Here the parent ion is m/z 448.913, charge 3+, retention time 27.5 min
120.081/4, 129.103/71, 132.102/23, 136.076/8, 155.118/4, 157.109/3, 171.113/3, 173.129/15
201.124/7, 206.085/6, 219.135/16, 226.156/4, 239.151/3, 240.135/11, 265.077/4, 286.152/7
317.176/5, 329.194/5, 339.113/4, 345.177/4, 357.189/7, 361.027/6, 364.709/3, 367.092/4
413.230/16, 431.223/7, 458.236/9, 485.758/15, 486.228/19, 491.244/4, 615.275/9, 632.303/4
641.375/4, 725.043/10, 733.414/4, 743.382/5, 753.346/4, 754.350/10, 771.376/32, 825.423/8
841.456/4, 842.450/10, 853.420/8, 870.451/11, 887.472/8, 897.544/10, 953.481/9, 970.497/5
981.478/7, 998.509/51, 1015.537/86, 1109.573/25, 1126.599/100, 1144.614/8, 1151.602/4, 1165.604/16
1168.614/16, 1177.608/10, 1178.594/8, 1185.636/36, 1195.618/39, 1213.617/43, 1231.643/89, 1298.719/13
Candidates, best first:
* REAEERVQKSL, 0.99
Mods: none
Molecular formula: C55H97N19O20
Theoretical neutral mass: 1343.7157 Da
Bonds covered: 9 of 10
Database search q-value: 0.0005
Order not fixed by the main ion series: R1-E2
Ion assignments: {"y1": 132.102, "y2-H2O": 201.124, "y2": 219.135, "b2": 286.152, "a3": 329.194, "b3": 357.189, "a4": 458.236, "b4": 486.228, "b8-NH3++": 491.244, "b5": 615.275, "a6": 743.382, "b6-NH3": 754.350, "b6": 771.376, "a7": 842.450, "b7-NH3": 853.420, "b7": 870.451, "b8-NH3": 981.478, "b8": 998.509, "b9-NH3": 1109.573, "b9": 1126.599, "b10-H2O": 1195.618}

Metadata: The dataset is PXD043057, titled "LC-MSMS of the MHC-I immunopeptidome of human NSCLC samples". Sample from Homo sapiens. Recorded for this sample: material: lung tumor tissue; clinical group: non-small cell lung carcinoma; extract: MHC class I immunoprecipitation (W6/32), eluted peptides. The peptides were not produced by a protease digestion step. The mass spectrometer was orbitrap.